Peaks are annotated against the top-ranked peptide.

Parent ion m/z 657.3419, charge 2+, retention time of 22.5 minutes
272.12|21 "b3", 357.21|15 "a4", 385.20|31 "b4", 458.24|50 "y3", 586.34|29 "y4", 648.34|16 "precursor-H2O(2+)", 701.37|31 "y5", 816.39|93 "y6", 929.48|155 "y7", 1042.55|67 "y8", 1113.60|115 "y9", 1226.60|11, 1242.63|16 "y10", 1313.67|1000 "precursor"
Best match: AEAILDDKPWR
Confidence: high, 99%
Not ruled out: none
Calculated monoisotopic mass: 1312.6776 Da | Cleavages seen: 8 of 10 | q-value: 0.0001 | Organism: Periconia digitata | Residues whose order the peaks leave open: P9-R11

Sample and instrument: Sample origin: Periconia digitata. Experimental condition: strain: Y3 (CNCM I-4278); material: mycelium. The peptides result from digestion with trypsin. Instrument: timsTOF Pro.